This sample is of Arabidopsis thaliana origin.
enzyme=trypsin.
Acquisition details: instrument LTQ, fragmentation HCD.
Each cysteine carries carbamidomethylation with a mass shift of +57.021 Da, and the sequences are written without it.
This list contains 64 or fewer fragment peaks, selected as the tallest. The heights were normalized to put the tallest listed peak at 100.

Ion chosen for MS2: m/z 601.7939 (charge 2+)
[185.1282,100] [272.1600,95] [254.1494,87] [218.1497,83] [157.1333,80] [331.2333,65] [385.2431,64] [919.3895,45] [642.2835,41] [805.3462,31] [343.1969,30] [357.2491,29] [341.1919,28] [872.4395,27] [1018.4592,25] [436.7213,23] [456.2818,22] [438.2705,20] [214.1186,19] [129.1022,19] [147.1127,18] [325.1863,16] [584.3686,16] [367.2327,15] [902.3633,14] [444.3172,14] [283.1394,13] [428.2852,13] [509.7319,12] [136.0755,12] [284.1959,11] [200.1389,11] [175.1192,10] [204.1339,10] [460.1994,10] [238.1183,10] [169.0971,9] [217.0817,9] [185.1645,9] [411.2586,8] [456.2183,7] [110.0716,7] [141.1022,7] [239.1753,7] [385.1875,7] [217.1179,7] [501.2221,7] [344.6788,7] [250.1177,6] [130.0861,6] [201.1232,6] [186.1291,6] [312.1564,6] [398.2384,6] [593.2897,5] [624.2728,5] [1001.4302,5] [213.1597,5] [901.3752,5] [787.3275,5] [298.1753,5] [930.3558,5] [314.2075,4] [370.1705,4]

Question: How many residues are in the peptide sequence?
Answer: It contains 11 residues.

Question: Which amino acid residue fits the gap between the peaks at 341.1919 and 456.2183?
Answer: The step is 115.0264; aspartate (D) has residue mass 115.0269 and matches it.

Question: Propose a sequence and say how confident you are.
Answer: ALVNYGEDHGK (very strong)

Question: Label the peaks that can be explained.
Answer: 110.0716 imm. H, 129.1022 y1-H2O, 130.0861 y1-NH3, 136.0755 imm. Y, 147.1127 y1, 157.1333 a2, 185.1282 b2, 186.1291 b2 isotope, 204.1339 y2, 284.1959 b3, 341.1919 y3, 398.2384 b4, 456.2183 y4, 460.1994 y8++, 501.2221 y9-NH3++, 509.7319 y9++, 624.2728 y6-H2O, 642.2835 y6, 805.3462 y7, 901.3752 y8-H2O, 902.3633 y8-NH3, 919.3895 y8, 1001.4302 y9-NH3, 1018.4592 y9

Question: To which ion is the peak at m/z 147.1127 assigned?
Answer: m/z 147.1127 is due to y1, that is, the last residue (K), charge 1+.

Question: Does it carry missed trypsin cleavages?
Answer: No missed sites.

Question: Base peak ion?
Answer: The peak at m/z 185.1282 is b2: the first 2 residues (AL), charge 1+.

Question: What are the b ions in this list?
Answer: b2, b3 and b4.